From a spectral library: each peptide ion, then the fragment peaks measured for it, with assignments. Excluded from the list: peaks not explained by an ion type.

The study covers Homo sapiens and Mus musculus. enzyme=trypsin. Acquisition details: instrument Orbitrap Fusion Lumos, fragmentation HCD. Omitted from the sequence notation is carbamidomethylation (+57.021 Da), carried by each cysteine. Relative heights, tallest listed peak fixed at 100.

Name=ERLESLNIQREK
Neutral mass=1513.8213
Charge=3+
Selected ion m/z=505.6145
#M/Z|Rel. Int.|ion
147.113|33|y1
183.113|6|int(SL-H2O)
200.140|28|int(LN-CO)
201.124|5|int(SL)
228.135|9|int(LN)
280.662|5|y4++
299.154|5|b5-H2O++
337.204|20|y5++
385.712|6|y6-NH3++
394.225|20|y6++
432.257|15|y3
462.601|12|y11+++
462.936|12|y11+++ M+1
494.282|10|y8++
499.607|5|p-H2O+++
499.941|24|p-NH3+++
528.278|24|b4
542.305|13|y4-H2O
543.291|12|y4-NH3
560.316|81|y4
587.315|8|a5
597.300|27|b5-H2O
615.310|100|b5
620.346|8|b10++
620.850|10|b10++ M+1
673.400|56|y5
684.399|15|y11-H2O++
700.399|15|a6
710.382|8|b6-H2O
728.394|62|b6
770.417|23|y6-NH3
787.442|56|y6
842.437|73|b7
//
Posterior probability: 99%

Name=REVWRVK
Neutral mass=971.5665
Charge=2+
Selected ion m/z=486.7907
#M/Z|Rel. Int.|ion
147.113|9|y1
228.170|3|y2-H2O
246.182|2|y2
269.125|3|b2-NH3
286.151|4|b2
364.204|21|b5++
385.219|3|b3
413.738|4|b6++
477.785|20|p-H2O++
478.277|100|p-NH3++
571.298|3|b4
687.429|9|y5
710.375|2|b5-NH3
816.471|10|y6
//
Posterior probability: 98%

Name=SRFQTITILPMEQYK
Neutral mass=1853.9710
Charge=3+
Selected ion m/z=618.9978
#M/Z|Rel. Int.|ion
147.113|5|y1
187.144|4|int(TI-CO)
201.106|4|int(PM-CO)
215.139|4|int(TI)
229.101|2|int(PM)
258.109|2|int(EQ)
301.656|2|b5-H2O++
310.175|1|y2
310.662|1|b5++
358.144|3|int(PME)
389.150|2|int(MEQ)
398.189|22|y6++
408.722|11|b7-H2O++
417.728|11|b7++
420.225|2|y3-H2O
421.209|2|y3-NH3
438.236|3|y3
454.732|3|y7++
465.264|6|b8-H2O++
474.270|2|b8++
486.202|7|int(PMEQ)
519.268|3|b4
549.268|2|y4-H2O
567.278|5|y4
602.305|4|b5-H2O
649.265|5|int(PMEQY)
698.318|7|y5
715.388|1|b6-H2O
733.399|9|b6
777.361|2|y6-H2O
778.347|2|y6-NH3
795.371|100|y6
816.436|24|b7-H2O
908.454|16|y7
919.535|10|a8
929.519|2|b8-H2O
947.530|39|b8
1021.538|5|y8
1032.619|4|a9
1060.614|10|b9
1122.586|9|y9
//
Posterior probability: 99%

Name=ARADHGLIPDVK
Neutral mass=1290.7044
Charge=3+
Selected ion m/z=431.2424
#M/Z|Rel. Int.|ion
147.113|41|y1
185.092|4|int(PD-CO)
211.119|3|b2-NH3
213.087|38|int(PD)
228.171|9|y2-H2O
229.155|2|y2-NH3
229.634|2|y4++
246.181|88|y2
267.133|2|b5-H2O++
276.138|30|b5++
284.197|2|int(GLI)
295.643|5|b6-H2O++
304.649|100|b6++
312.156|13|int(PDV)
326.171|8|int(IPD)
352.186|6|b7-H2O++
361.191|77|b7++
408.728|2|b8-H2O++
414.210|28|b4
417.733|23|b8++
425.239|3|p-H2O+++
440.251|3|y4-H2O
458.261|43|y4
523.772|8|b10++
551.268|9|b5
553.335|2|y5-H2O
571.345|11|y5
590.279|2|b6-H2O
608.290|33|b6
684.428|2|y6
693.379|15|a7
703.364|2|b7-H2O
704.353|2|b7-NH3
721.374|45|b7
741.450|8|y7
806.462|14|a8
834.457|22|b8
1046.535|6|b10
//
Posterior probability: 99%

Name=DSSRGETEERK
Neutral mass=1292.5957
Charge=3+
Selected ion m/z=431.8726
#M/Z|Rel. Int.|ion
147.113|6|y1
152.111|12|y2++
175.071|58|a2
185.056|4|b2-H2O
187.071|3|int(GE)
203.066|14|b2
207.627|4|y3-H2O++
216.632|6|y3++
272.148|6|y4-H2O++
303.214|20|y2
307.631|4|b6-H2O++
322.673|4|y5-H2O++
331.678|24|y5++
393.530|13|y10+++
414.247|6|y3-H2O
415.230|6|y3-NH3
424.712|5|y7++
425.869|6|p-H2O+++
430.202|11|int(SRGE)
494.249|4|y8-NH3++
502.760|6|y8++
503.222|5|b5
537.272|20|y9-H2O++
543.289|9|y4-H2O
546.276|100|y9++
561.300|44|y4
574.251|6|b10++
580.786|17|y10-H2O++
589.792|60|y10++
604.270|10|a6
614.251|6|b6-H2O
632.264|35|b6
662.347|31|y5
715.299|8|b7-H2O
733.311|12|b7
848.404|4|y7
862.353|7|b8
991.396|5|b9
//
Posterior probability: 99%

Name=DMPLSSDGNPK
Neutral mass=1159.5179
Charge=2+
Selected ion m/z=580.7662
#M/Z|Rel. Int.|ion
183.149|26|int(PL-CO)
211.144|15|int(PL)
219.080|24|a2
226.155|2|y2-H2O
229.065|1|b2-H2O
244.166|8|y2
247.075|5|b2
298.177|5|int(PLS)
344.128|4|b3
358.209|1|y3
415.230|8|y4
448.728|12|y9-H2O++
457.733|100|y9++
500.236|2|int(PLSSD)
523.254|1|y10++
530.258|3|y5
617.289|11|y6
686.311|2|y7-H2O
687.296|1|y7-NH3
704.321|75|y7
799.393|1|y8-H2O
817.405|30|y8
896.447|2|y9-H2O
914.458|54|y9
//
Posterior probability: 99%